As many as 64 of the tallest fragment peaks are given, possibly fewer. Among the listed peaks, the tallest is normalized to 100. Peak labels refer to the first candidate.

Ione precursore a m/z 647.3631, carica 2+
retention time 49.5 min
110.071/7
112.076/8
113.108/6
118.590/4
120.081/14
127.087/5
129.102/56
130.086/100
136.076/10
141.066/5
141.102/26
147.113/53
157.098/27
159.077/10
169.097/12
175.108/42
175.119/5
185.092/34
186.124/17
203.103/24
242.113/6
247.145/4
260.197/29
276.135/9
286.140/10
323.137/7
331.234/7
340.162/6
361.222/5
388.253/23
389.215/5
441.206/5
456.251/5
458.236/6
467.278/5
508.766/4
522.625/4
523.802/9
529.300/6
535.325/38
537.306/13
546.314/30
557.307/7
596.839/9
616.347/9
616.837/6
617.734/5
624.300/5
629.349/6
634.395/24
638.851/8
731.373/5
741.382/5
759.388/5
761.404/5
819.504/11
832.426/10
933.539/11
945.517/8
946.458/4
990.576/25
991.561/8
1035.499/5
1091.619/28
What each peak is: 147.113 y1 | 260.197 y2 | 331.234 y3 | 388.253 y4 | 535.325 y5 | 634.395 y6 | 819.504 y7 | 467.278 y8^2 | 990.576 y9 | 1091.619 y10 | 546.314 y10^2 | 596.839 y11^2 | 203.103 b2 | 129.102 y1-H2O | 130.086 y1-NH3 | 537.306 y10-H2O^2 | 185.092 b2-H2O | 286.140 b3-H2O | 741.382 b7-H2O | 946.458 b9-NH3 | 508.766 b10-H2O^2 | 175.108 a2 | 638.851 p-NH3^2 | 141.066 int. TG-H2O | 159.077 int. TG | 247.145 int. VF | 276.135 int. FGA | 458.236 int. TGNK(cam) | 120.081 imm. F
What it could be: {"TTTGNK(cam)VFGALK": 0.90}
Modifications: carbamidomethylation on K6
Theoretical neutral mass: 1292.7089 Da
Error: +2.2 ppm
Matched intensity: 69%
Backbone bonds with an ion: 11 of 11
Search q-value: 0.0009
Taxon: Homo sapiens
Observed mass: 1292.712 Da
Residues the ladder does not order: none

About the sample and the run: Species listed for the study: Escherichia coli and Homo sapiens. The sample: strain: HEK-293; material: cells; method: Q Exactive, data-dependent HCD, unlabeled. The enzyme used for digestion was trypsin. Fragmentation method: HCD.